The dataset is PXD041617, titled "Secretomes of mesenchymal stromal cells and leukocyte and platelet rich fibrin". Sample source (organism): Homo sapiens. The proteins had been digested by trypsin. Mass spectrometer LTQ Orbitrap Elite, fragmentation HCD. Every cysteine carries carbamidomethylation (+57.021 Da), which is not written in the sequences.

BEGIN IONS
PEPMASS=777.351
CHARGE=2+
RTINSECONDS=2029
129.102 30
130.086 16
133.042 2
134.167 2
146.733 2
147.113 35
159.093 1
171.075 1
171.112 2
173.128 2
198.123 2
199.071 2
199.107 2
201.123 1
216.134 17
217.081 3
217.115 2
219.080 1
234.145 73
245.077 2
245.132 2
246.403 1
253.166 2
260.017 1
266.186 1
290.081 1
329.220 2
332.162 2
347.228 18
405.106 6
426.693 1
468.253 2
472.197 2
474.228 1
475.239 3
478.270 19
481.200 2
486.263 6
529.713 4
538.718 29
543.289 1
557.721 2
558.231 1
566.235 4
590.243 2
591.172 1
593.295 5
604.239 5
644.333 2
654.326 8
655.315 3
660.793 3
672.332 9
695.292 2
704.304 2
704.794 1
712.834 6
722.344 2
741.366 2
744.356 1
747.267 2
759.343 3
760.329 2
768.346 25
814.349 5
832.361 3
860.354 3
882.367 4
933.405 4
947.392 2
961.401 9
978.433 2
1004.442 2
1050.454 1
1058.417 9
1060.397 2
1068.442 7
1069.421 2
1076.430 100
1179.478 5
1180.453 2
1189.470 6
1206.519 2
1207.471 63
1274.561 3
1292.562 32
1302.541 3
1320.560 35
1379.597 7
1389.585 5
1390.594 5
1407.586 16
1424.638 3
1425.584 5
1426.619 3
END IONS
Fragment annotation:
- y1-H2O, 129.102
- y1-NH3, 130.086
- immonium C(cam), 133.042
- y1, 147.113
- internal-SL-CO, 173.128
- b2-H2O, 199.071
- internal-SL, 201.123
- y2-H2O, 216.134
- b2, 217.081
- y2-NH3, 217.115
- y2, 234.145
- internal-ED, 245.077
- internal-ML, 245.132
- internal-EC, 290.081
- y3-H2O, 329.220
- internal-MLS, 332.162
- y3, 347.228
- internal-CED, 405.106
- b4-H2O, 468.253
- b8-H2O(2+), 472.197
- y4, 478.270
- b8(2+), 481.200
- b4, 486.263
- b9-H2O(2+), 529.713
- b9(2+), 538.718
- b5, 543.289
- y5, 593.295
- b10(2+), 604.239
- a6, 644.333
- b6-H2O, 654.326
- b6, 672.332
- b12-H2O(2+), 695.292
- b12(2+), 704.304
- y12(2+), 712.834
- y6, 722.344
- precursor-H2O(2+), 768.346
- b7-H2O, 814.349
- b7, 832.361
- y7, 882.367
- a8, 933.405
- b8, 961.401
- b9-H2O, 1058.417
- y9, 1068.442
- b9, 1076.430
- a10, 1179.478
- b10-H2O, 1189.470
- y10-H2O, 1206.519
- b10, 1207.471
- a11, 1292.562
- b11-H2O, 1302.541
- b11, 1320.560
- a12, 1379.597
- b12-H2O, 1389.585
- b12-H2O 13C, 1390.594
- b12, 1407.586
- y12, 1424.638
What it could be:
  ESLRGECEDMLSK (99%)
Chemical formula: C61H104N18O25S2; Calculated monoisotopic mass: 1552.6861 Da; Matched intensity: 89%; Organism: Homo sapiens; Observed mass: 1552.687 Da; Order taken from the database: L3-R4